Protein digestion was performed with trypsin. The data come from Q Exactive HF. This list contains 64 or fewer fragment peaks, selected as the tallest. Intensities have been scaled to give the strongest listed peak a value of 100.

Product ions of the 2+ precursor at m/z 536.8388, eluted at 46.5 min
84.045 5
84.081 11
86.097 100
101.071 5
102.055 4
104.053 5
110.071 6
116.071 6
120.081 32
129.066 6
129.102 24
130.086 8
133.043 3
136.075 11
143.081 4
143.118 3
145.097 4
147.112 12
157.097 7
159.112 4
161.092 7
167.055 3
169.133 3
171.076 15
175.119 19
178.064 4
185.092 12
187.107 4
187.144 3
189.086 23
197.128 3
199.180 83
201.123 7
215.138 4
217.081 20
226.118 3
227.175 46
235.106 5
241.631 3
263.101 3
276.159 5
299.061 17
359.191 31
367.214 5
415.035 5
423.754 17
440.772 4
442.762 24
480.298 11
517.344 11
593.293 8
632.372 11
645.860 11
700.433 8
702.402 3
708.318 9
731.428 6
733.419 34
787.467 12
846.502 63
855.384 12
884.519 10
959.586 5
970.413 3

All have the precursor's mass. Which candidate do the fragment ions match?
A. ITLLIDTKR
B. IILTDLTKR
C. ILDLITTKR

Option B: IILTDLTKR.

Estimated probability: 0.99
Peaks accounted for:
175.119 → y1 +R
517.344 → y4 +LTK
632.372 → y5 +D
733.419 → y6 +T
367.214 → y6++
846.502 → y7 +L
423.754 → y7++
959.586 → y8 +I
480.298 → y8++
227.175 → b2 +II
199.180 → a2
187.144 → internal-LT-CO
189.086 → internal-TD-CO
197.128 → internal-LT-H2O
215.138 → internal-LT
217.081 → internal-TD
84.081 → imm K-NH3
86.097 → imm L/I